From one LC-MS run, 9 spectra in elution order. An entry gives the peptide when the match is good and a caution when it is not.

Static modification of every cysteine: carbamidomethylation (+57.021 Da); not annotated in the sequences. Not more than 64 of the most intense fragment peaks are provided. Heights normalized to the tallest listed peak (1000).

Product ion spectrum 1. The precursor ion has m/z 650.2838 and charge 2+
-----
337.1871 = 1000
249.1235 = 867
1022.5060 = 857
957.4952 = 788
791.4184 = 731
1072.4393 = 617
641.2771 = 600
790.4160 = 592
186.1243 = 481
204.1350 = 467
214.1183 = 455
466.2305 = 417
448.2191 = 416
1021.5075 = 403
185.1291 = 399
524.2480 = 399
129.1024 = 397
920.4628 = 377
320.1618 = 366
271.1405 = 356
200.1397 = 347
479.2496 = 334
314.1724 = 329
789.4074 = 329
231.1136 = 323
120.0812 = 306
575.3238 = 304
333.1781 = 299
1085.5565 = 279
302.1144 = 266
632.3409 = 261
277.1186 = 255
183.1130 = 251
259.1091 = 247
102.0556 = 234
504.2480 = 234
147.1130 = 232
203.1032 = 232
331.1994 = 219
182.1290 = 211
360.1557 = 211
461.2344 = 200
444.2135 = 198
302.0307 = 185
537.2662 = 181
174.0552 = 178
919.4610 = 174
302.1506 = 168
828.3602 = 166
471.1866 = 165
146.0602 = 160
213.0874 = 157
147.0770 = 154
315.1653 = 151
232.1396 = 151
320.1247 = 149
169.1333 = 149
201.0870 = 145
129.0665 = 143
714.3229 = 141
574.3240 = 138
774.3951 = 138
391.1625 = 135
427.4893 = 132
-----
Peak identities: y2 232.1396; y4 524.2480; y5 714.3229; y6 828.3602; y8 1072.4393; a2 200.1397; a3 315.1653; precursor-H2O++ 641.2771; immonium E 102.0556
Candidate peptides:
- QVDENW(kyn)YEGR (0.40)

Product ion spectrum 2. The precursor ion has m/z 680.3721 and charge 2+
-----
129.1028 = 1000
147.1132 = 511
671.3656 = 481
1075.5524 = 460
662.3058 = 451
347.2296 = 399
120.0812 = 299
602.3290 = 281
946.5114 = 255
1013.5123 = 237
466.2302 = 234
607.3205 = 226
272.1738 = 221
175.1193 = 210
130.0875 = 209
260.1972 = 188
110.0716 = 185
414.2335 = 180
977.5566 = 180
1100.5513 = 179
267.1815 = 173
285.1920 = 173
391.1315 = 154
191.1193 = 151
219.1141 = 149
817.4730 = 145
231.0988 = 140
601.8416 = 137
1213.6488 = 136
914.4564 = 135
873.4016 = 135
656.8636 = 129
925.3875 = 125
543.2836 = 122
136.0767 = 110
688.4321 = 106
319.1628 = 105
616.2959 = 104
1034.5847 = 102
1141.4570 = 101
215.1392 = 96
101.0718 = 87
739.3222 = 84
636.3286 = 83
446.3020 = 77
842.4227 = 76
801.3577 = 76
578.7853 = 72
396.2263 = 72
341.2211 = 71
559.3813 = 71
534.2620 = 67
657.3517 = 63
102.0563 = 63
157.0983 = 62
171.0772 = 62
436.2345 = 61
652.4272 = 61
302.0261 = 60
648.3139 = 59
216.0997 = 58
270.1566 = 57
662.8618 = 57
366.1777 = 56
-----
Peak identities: y1 147.1132; y2 260.1972; y3 347.2296; y4 446.3020; y5 559.3813; y6 688.4321; y7 817.4730; y8 946.5114; y9 1075.5524; y10++ 602.3290; b1 157.0983; b2 285.1920; b3 414.2335; b4 543.2836; b6 801.3577; b7 914.4564; b8 1013.5123; b9 1100.5513; b10 1213.6488; b10++ 607.3205; y1-NH3 130.0875; b2-H2O 267.1815; b3-H2O 396.2263; a1 129.1028; precursor-H2O++ 671.3656; immonium E 102.0563
Candidate peptides:
- (fo)-KKEEEELVSLK (0.85)
- K(fo)KEEEELVSLK (0.05)
Modified residues: formylation on the N-terminus | Matched intensity: 56% | From protein: Troponin T, cardiac muscle (TNNT2, P45379) | Organism: Homo sapiens | Order not shown by the fragments: none

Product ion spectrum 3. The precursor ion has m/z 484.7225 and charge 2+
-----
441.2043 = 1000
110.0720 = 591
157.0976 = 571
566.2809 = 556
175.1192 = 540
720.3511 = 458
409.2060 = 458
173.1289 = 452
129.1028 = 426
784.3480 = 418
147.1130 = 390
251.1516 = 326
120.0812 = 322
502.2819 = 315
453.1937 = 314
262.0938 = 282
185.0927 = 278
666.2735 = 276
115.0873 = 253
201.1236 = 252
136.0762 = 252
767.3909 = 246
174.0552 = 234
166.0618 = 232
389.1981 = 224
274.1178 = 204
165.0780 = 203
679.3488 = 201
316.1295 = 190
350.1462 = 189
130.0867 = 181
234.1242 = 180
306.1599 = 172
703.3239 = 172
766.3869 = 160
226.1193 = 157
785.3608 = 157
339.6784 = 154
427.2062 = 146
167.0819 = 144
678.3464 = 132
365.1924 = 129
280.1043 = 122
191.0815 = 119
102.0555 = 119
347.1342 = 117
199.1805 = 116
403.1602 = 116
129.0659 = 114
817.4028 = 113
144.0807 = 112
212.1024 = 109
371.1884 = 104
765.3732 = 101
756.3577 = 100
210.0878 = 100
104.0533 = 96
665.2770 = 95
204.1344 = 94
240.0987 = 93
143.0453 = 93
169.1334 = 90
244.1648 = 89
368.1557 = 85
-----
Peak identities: y1 175.1192; y2 306.1599; y3 453.1937; y4 566.2809; y5 784.3480; y6++ 441.2043; b2 185.0927; b3 403.1602; y3-CH4SO 389.1981; y4-CH4SO 502.2819; y5-CH4SO 720.3511; y6-CH4SO 817.4028; y6-CH4SO++ 409.2060; b2-H2O 167.0819; a2 157.0976; immonium M 104.0533
Candidate peptides:
- SPW(diox)LM(ox)MR (0.80)
- SPW(diox)LMM(ox)R (0.10)
From protein: Telethonin (TCAP, O15273) | Organism: Homo sapiens

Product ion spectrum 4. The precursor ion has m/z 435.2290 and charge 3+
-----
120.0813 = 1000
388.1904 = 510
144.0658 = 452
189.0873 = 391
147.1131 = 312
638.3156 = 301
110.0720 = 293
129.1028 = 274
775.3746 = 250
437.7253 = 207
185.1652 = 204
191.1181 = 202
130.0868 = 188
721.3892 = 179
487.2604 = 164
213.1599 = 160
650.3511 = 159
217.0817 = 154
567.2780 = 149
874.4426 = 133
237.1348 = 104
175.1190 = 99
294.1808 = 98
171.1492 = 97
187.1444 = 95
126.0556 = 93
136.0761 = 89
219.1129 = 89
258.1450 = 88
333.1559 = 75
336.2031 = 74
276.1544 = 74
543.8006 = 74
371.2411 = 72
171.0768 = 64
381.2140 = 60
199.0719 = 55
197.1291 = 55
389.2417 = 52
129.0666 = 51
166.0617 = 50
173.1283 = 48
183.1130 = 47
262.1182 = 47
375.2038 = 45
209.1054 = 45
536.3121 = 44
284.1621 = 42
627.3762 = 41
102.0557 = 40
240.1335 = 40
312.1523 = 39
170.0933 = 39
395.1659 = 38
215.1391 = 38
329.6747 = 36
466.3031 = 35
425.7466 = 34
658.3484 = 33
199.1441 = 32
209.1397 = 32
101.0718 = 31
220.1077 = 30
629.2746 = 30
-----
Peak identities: y1 147.1131; y2 294.1808; y3 381.2140; y5 567.2780; y6 638.3156; y7 775.3746; y7++ 388.1904; y8 874.4426; y8++ 437.7253; y9++ 487.2604; y10++ 543.8006; b2 217.0817; y1-H2O 129.1028; y1-NH3 130.0868; b2-H2O 199.0719; b3-H2O 312.1523; a2 189.0873; int AG-CO 101.0718; int AG 129.0666; int VV-CO 171.1492; int IV-CO 185.1652; int TI-CO 187.1444; int TI-H2O 197.1291; int VV 199.1441; int HA 209.1054; int VH-CO 209.1397; int IV 213.1599; int TI 215.1391; int VH 237.1348; int VVH 336.2031; int HAGE 395.1659; immonium E 102.0557; immonium H 110.0720; immonium F 120.0813
Candidate peptides:
- DTIVVHAGESFK via the M+1 peak (0.99)
Modified residues: none | Matched intensity: 70% | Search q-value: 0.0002 | From protein: Titin (TTN, Q8WZ42) | Organism: Homo sapiens | Order not shown by the fragments: D1-T2, G8-E9

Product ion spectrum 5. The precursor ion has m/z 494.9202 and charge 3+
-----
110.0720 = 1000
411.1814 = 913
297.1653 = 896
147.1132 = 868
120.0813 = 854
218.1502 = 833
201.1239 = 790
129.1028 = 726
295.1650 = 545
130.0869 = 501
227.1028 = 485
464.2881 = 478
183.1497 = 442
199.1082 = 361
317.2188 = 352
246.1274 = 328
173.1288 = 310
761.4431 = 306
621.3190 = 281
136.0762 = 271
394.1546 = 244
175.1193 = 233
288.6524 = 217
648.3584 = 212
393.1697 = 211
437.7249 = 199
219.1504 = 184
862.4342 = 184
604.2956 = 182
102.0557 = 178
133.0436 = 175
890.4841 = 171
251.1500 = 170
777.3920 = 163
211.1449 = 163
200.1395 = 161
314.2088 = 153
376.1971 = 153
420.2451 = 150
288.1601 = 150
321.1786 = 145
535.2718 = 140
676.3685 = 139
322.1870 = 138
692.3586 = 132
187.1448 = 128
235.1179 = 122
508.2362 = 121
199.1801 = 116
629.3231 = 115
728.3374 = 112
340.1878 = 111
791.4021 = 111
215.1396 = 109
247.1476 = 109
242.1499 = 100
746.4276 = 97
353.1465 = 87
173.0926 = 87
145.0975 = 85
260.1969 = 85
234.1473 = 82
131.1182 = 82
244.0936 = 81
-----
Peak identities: y1 147.1132; y2 218.1502; y3 317.2188; y4 464.2881; y7 791.4021; y8 862.4342; b3 411.1814; b4 508.2362; b5 621.3190; b6 692.3586; y1-H2O 129.1028; y1-NH3 130.0869; y2-H2O 200.1395; y2-NH3 201.1239; y6-H2O 676.3685; b3-H2O 393.1697; a1 133.0436; a2 246.1274; int PL-CO 183.1497; int PL 211.1449; int HP 235.1179; int LH 251.1500; immonium E 102.0557; immonium H 110.0720; immonium F 120.0813
Candidate peptides:
- CLHPLAN(-nh3)ETFVAK (0.75)

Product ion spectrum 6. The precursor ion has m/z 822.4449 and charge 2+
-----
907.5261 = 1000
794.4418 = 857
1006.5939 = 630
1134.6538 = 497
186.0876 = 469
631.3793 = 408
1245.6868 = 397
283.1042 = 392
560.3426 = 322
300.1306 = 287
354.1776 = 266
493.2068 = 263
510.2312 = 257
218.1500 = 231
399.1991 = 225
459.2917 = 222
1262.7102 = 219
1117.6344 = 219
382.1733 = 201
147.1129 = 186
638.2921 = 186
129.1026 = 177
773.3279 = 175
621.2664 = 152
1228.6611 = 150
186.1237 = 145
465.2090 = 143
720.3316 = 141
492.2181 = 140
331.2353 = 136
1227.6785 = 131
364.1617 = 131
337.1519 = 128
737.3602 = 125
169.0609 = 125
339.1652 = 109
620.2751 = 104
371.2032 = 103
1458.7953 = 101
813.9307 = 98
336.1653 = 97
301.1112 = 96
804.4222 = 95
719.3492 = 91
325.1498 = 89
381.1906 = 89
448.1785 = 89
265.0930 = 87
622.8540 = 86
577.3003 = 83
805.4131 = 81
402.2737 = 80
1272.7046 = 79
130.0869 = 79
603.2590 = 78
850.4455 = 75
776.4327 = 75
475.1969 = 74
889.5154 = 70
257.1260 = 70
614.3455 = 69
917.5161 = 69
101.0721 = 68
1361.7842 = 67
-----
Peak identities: y1 147.1129; y2 218.1500; y3 331.2353; y4 402.2737; y5 459.2917; y6 560.3426; y7 631.3793; y8 794.4418; y9 907.5261; y10 1006.5939; y11 1134.6538; y12 1245.6868; y14 1458.7953; b2 186.0876; b3 300.1306; b4 399.1991; b5 510.2312; b6 638.2921; b7 737.3602; b8 850.4455; y1-H2O 129.1026; y1-NH3 130.0869; y7-NH3 614.3455; y8-H2O 776.4327; y9-H2O 889.5154; y11-NH3 1117.6344; y12-H2O 1227.6785; y12-NH3 1228.6611; b2-NH3 169.0609; b3-NH3 283.1042; b4-H2O 381.1906; b4-NH3 382.1733; b5-H2O 492.2181; b5-NH3 493.2068; b6-H2O 620.2751; b6-NH3 621.2664; b7-H2O 719.3492; b7-NH3 720.3316; a4 371.2032; precursor-NH3++ 813.9307; int NVQ(-nh3) 325.1498; int VQ(-nh3)Q 339.1652; immonium Q 101.0721
Candidate peptides:
- GQNVQ(-nh3)QVIYATGALAK (0.65)
- GQN(-nh3)VQQVIYATGALAK (0.10)

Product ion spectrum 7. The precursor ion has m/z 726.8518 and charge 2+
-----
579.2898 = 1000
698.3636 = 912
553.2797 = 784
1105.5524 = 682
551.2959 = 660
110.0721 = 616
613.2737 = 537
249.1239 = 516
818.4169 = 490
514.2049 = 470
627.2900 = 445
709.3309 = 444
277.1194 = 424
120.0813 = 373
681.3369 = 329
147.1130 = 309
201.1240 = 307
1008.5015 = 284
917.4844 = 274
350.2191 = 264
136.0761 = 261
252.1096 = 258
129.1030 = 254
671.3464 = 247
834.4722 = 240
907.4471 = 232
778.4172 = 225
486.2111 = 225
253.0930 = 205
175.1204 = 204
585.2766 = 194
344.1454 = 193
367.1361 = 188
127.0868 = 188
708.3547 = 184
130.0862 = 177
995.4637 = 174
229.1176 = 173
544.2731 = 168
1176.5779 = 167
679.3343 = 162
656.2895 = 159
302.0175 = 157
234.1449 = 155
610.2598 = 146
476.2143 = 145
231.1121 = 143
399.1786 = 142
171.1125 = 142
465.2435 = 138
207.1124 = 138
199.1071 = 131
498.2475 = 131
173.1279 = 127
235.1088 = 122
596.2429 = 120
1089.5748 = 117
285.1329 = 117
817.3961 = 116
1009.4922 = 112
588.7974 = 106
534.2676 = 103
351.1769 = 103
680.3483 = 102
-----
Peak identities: y1 147.1130; y5 679.3343; y6 778.4172; y7 907.4471; y8 1008.5015; y9 1105.5524; y9++ 553.2797; y10 1176.5779; y10++ 588.7974; b2 277.1194; y1-H2O 129.1030; y1-NH3 130.0862; y9-H2O++ 544.2731; a2 249.1239; int PTEVND 656.2895; immonium F 120.0813
Candidate peptides:
- EFAPTEVNDIW(kyn)K (0.85)
Modified residues: oxidation to kynurenine on W11 | Matched intensity: 29% | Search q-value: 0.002 | From protein: Kelch-like protein 41 (KLHL41, O60662) | Organism: Homo sapiens | Order not shown by the fragments: E1-F2, N8-W11

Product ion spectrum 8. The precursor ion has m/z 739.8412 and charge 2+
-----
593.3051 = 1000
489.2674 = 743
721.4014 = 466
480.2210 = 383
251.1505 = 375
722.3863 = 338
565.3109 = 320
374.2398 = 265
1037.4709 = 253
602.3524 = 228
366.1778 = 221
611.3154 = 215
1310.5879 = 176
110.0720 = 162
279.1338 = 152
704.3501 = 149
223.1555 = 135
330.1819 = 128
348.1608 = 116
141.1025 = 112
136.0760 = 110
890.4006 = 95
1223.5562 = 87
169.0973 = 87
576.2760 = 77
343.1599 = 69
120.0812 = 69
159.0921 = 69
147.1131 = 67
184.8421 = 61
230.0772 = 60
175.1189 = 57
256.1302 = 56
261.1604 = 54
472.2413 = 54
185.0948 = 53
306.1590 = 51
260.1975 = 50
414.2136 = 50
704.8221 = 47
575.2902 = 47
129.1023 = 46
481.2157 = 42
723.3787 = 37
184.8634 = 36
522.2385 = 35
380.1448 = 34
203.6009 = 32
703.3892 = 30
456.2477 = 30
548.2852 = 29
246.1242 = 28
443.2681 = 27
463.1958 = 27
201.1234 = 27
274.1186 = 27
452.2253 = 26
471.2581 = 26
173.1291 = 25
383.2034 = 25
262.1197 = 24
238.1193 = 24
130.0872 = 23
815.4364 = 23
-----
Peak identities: y1 175.1189; y2 306.1590; y4 522.2385; y8 890.4006; y9 1037.4709; y10 1223.5562; y11 1310.5879; b2 169.0973; b3 256.1302; b3-H2O 238.1193; a2 141.1025; immonium F 120.0812; immonium W 159.0921
Candidate peptides:
- APSWFD(-h2o)TGLSEMR (0.20)
- APSWFDT(-h2o)GLSEMR (0.15)

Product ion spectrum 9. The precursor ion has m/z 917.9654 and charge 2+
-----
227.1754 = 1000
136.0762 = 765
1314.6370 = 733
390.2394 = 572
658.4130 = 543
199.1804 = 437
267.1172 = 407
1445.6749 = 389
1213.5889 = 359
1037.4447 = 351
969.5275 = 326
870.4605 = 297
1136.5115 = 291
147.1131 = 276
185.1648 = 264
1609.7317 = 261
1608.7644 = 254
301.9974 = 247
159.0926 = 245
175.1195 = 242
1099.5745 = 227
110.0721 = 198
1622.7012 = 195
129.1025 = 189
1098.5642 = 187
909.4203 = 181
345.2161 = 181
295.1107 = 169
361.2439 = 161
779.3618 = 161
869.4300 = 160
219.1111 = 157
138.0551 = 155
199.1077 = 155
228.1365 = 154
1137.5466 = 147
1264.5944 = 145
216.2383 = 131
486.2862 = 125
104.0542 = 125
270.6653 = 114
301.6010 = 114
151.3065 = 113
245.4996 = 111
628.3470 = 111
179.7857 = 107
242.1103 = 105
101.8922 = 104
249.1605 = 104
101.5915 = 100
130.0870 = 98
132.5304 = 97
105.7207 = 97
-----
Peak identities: y1 147.1131; y3 361.2439; y6 658.4130; y8 870.4605; y9 969.5275; y10 1098.5642; y11 1213.5889; y12 1314.6370; y13 1445.6749; y14 1608.7644; b2 227.1754; b3 390.2394; y1-H2O 129.1025; y1-NH3 130.0870; a2 199.1804; int YM-CO 267.1172; int YM 295.1107; immonium M 104.0542; immonium Y 136.0762; y10 isotope 1099.5745
Candidate peptides:
- ILYMTDEVN(-nh3)DPSLTIK (0.75)

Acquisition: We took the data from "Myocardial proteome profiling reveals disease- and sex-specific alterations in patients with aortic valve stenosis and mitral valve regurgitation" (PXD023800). The sample comes from Homo sapiens. Conditions of this sample: run type: pooled QC; method: Q Exactive HF-X, label-free data-dependent acquisition, unfractionated. The proteins had been digested by trypsin. Fragmentation: HCD.